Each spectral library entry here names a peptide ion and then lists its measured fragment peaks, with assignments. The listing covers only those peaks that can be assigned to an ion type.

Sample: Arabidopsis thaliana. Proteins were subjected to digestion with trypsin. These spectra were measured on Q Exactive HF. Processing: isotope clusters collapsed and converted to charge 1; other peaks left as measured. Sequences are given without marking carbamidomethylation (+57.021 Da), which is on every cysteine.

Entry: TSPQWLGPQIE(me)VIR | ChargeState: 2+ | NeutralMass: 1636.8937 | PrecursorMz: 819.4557
1. 159.091: 2.6 <immonium W>
2. 161.092: 1.7 <a2>
3. 175.119: 5.5 <y1>
4. 189.087: 1.7 <b2>
5. 198.123: 5.0 <internal PQ-CO>
6. 226.119: 43.6 <internal PQ>
7. 268.130: 1.8 <b3-H2O>
8. 288.202: 3.5 <y2>
9. 387.271: 2.7 <y3>
10. 412.197: 22.5 <internal PQW>
11. 414.197: 6.1 <b4>
12. 499.233: 1.8 <internal SPQW>
13. 525.282: 10.8 <internal PQWL>
14. 530.330: 3.4 <y4>
15. 572.284: 1.9 <a5>
16. 600.279: 5.9 <b5>
17. 643.417: 1.7 <y5>
18. 667.886: 2.6 <y11-H2O^2+>
19. 668.369: 1.6 <y11-NH3^2+>
20. 695.352: 5.0 <b6-H2O>
21. 713.363: 3.6 <b6>
22. 868.525: 27.8 <y7>
23. 925.547: 100.0 <y8>
24. 1038.630: 48.5 <y9>
25. 1224.709: 44.8 <y10>
26. 1335.736: 1.4 <y11-NH3>
27. 1352.765: 5.5 <y11>
28. 1432.796: 8.8 <y12-NH3>
29. 1449.821: 41.7 <y12>
Posterior probability: 0.90